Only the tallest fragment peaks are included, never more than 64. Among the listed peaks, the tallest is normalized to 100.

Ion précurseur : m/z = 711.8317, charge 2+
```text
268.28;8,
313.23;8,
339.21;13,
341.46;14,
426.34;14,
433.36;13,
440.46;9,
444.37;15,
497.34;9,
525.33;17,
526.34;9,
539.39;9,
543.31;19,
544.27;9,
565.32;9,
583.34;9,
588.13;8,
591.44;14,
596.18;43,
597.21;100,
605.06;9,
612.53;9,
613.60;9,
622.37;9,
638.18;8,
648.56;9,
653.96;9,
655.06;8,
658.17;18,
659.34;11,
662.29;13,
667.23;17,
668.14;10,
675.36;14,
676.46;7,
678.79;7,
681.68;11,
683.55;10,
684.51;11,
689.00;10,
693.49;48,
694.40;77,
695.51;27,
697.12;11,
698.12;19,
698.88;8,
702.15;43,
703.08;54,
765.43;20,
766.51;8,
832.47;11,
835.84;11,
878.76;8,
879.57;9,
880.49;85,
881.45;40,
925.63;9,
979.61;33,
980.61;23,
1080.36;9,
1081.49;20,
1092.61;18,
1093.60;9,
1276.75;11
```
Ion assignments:
433.36	y4
591.44	y6
765.43	y7
880.49	y8
979.61	y9
1092.61	y10
444.37	b5
543.31	b6
832.47	b8
1276.75	b13
313.23	b4-18
426.34	b5-18
525.33	b6-18
703.08	precursor-18^2+
544.27	b6 13C
766.51	y7 13C
881.45	y8 13C
980.61	y9 13C
1093.60	y10 13C
ID: SDGALVDC[Propionamide]GTSAQK
Confidence: 70%
Also possible: another sequence or form (30%)

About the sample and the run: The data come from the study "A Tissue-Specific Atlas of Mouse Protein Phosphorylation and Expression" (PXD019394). organism=Mus musculus. The proteins underwent trypsin digestion. Fragmentation by CID; spectra measured on LTQ Orbitrap. Fragment tolerance: 0.5 m/z.